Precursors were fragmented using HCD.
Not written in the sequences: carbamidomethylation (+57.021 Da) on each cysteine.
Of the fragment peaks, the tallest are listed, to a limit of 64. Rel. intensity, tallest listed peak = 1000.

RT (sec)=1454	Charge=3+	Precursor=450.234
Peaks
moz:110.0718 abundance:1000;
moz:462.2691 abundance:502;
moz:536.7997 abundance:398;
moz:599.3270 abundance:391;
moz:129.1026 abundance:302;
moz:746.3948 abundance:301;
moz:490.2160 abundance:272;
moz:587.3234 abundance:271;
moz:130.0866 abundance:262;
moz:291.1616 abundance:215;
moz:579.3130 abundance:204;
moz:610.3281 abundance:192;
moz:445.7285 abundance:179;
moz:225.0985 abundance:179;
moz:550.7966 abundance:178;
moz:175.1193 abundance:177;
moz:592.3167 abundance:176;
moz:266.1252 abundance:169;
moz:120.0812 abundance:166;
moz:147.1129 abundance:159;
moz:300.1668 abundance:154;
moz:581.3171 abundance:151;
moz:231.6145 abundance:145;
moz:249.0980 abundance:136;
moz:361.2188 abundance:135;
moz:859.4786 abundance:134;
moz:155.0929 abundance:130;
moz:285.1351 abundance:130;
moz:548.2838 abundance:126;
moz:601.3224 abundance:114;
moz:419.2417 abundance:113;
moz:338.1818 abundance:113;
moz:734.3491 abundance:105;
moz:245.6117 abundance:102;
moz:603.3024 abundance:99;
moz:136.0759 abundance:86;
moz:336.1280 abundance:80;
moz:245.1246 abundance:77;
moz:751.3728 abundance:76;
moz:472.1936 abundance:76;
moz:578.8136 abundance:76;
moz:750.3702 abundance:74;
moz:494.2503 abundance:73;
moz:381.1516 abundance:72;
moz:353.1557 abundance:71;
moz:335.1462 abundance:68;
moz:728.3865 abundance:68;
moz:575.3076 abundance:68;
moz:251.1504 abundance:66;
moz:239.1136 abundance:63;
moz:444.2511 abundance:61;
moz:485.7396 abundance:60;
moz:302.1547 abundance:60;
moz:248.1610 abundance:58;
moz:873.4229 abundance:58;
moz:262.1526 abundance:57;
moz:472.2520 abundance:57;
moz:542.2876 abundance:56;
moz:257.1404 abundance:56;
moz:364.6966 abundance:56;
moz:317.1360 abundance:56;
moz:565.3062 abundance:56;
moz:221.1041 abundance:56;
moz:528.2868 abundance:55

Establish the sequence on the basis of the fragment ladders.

At charge 3+, a precursor m/z of 450.234 gives a neutral mass of 1347.680 Da.

y series, read from the C-terminus, beginning at water plus a proton (19.018):
y1 175.1193: +156.1015 = R
y2 262.1526: +87.0333 = S
y3 361.2188: +99.0662 = V
y4 462.2691: +101.0503 = T
y5 599.3270: +137.0579 = H
y6 746.3948: +147.0678 = F
y7 859.4786: +113.0838 = L/I
From the last y ion to the intact peptide (MH+): 489.21 = an unread stretch

b fragments, read from the N-terminus, starting with one proton (1.007):
b2 266.1252: +265.1179 = a gap that could be H + Q
b3 353.1557: +87.0305 = S
b4 490.2160: +137.0603 = H
b5 603.3024: +113.0864 = L/I
b6 750.3702: +147.0678 = F

These singly charged ions give only part of the sequence: [265.1179]SHLFHTVSR. Mass does not tell L from I, so L stands for either.

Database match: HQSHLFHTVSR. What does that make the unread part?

HQ accounts for the 265.1179 gap (calc. 265.117).
Total: 1347.680 Da calculated, 1347.680 Da from the precursor.

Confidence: high
Ion assignments:
Imm-H: 110.0718
Imm-F: 120.0812
y1+: 175.1193
internal HT-H2O: 221.1041
internal SH: 225.0985
internal HT: 239.1136
y2-NH3+: 245.1246
b4++: 245.6117
b2-NH3+: 249.0980
internal HL: 251.1504
internal FH-CO: 257.1404
y2+: 262.1526
b2+: 266.1252
internal FH: 285.1351
y5-H2O++: 291.1616
y5++: 300.1668
b5++: 302.1547
b3-H2O+: 335.1462
b3-NH3+: 336.1280
internal SHL: 338.1818
b3+: 353.1557
y3+: 361.2188
y6-H2O++: 364.6966
y4+: 462.2691
b8-H2O++: 485.7396
b4+: 490.2160
y9++: 542.2876
a5+: 575.3076
y5-H2O+: 581.3171
y5+: 599.3270
b5+: 603.3024
y6-H2O+: 728.3865
y6+: 746.3948
b6+: 750.3702
y7+: 859.4786